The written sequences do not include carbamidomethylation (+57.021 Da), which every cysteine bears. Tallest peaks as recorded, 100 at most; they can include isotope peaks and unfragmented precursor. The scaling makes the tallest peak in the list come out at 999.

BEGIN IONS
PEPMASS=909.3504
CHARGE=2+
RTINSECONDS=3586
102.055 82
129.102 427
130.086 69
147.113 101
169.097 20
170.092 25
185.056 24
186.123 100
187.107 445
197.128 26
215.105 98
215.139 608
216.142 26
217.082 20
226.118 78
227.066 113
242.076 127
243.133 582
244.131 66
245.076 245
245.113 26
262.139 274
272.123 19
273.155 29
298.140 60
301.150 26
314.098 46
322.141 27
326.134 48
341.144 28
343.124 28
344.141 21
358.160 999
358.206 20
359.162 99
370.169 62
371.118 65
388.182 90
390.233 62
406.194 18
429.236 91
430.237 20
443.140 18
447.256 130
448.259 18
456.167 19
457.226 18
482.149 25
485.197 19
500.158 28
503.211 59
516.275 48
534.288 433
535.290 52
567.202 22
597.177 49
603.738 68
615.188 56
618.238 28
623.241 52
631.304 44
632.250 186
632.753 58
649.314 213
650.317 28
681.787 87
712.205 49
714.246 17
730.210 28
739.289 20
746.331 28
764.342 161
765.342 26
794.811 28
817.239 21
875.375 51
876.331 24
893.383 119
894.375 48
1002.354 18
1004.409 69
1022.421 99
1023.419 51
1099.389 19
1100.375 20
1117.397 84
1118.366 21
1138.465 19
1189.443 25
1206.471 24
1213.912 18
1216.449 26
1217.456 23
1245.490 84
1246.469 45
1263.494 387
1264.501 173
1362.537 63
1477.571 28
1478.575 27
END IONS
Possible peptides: {"IEDVGS[+79.9663]DEEDDSGKDK": "confident"}
Modifications: phosphorylation on S6 | Molecular formula: C68H109N18O38P | Calculated monoisotopic mass: 1816.6888 Da | Share of listed intensity explained: 74% | Backbone bonds with an ion: 12 of 15 | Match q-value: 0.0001 | Precursor neutral mass: 1816.686 Da
Assignments: 102.06 [immonium E], 129.10 [y1-H2O], 130.09 [y1-NH3], 147.11 [y1], 186.12 [int(GK)], 215.14 [a2], 216.14 [a2 M+1], 217.08 [int(ED-CO)], 227.07 [int(ED-H2O)], 243.13 [b2], 244.13 [y2-H2O], 245.08 [int(ED)], 245.11 [y2-NH3], 262.14 [y2], 272.12 [int(DVG)], 273.16 [int(SGK)], 301.15 [int(GKD)], 358.16 [b3], 359.16 [b3 M+1], 388.18 [int(DSGK)], 390.23 [y3], 429.24 [a4], 430.24 [a4 M+1], 447.26 [y4], 448.26 [y4 M+1], 457.23 [b4], 516.28 [y5-H2O], 534.29 [y5], 535.29 [y5 M+1], 603.74 [y11-H3PO4²⁺], 631.30 [y6-H2O], 632.25 [y12-H3PO4²⁺], 632.75 [y12-H3PO4²⁺ M+1], 649.31 [y6], 650.32 [y6 M+1], 681.79 [y13-H3PO4²⁺], 746.33 [y7-H2O], 764.34 [y7], 765.34 [y7 M+1], 875.38 [y8-H2O], 893.38 [y8], 1004.41 [y9-H2O], 1022.42 [y9], 1023.42 [y9 M+1], 1206.47 [y11-H3PO4], 1263.49 [y12-H3PO4], 1264.50 [y12-H3PO4 M+1]

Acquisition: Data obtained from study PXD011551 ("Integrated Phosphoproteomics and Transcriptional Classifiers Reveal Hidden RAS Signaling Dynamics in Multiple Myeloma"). Material from Homo sapiens was analysed. Recorded for this sample: health: multiple myeloma; strain: MM.1S; extract: phosphopeptide enrichment (Fe3+-IMAC). The peptides result from digestion with trypsin. The instrument was Q Exactive Plus, and the fragmentation method was HCD.